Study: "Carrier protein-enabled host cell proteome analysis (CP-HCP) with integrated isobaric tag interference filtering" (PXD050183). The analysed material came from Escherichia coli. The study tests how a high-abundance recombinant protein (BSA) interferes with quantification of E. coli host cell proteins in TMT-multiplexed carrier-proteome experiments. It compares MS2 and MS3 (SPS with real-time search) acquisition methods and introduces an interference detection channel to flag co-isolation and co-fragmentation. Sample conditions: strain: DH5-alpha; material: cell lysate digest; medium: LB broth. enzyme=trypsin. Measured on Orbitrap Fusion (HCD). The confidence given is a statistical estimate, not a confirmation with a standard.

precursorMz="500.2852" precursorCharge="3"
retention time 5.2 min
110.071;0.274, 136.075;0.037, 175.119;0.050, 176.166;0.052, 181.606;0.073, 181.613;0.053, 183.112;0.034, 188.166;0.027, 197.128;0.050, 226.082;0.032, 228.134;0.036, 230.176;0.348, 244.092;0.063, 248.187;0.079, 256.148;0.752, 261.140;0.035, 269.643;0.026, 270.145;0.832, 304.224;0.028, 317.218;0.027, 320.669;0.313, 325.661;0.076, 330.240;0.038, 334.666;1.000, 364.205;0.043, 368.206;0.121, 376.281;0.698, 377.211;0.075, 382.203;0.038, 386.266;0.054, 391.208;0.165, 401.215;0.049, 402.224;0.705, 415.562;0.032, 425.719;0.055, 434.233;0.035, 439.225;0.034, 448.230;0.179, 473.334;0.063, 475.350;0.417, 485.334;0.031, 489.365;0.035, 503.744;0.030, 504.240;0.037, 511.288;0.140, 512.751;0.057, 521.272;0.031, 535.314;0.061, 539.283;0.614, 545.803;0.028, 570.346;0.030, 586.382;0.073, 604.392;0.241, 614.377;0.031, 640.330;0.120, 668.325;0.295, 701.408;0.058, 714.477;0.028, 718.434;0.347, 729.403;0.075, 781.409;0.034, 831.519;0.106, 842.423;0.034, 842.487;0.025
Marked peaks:
  376.281 y1 +K[TMT6plex]
  475.350 y2 +V
  604.392 y3 +E
  718.434 y4 +N
  831.519 y5 +L
  402.224 b2 +[TMT6plex]-GD
  539.283 b3 +H
  270.145 b3++
  668.325 b4 +E
  334.666 b4++
  781.409 b5 +L
  391.208 b5++
  448.230 b6++ +N
  512.751 b7++ +E
  586.382 y3-H2O
  701.408 y4-NH3
  521.272 b3-H2O
  261.140 b3-H2O++
  325.661 b4-H2O++
  382.203 b5-H2O++
  439.225 b6-H2O++
  503.744 b7-H2O++
  504.240 b7-NH3++
  511.288 a3
  640.330 a4
  226.082 internal NE-H2O
  228.134 internal LN
  244.092 internal NE
  110.071 imm H
Candidate: [TMT6plex]-GDHELNEVK[TMT6plex]
How sure: very strong
Calculated monoisotopic mass: 1497.8193 Da | Error: +9.6 ppm | Intensity explained: 70% | From protein: Proline--tRNA ligase (proS, Q8X8W2) | Organism: Escherichia coli | Precursor neutral mass: 1497.834 Da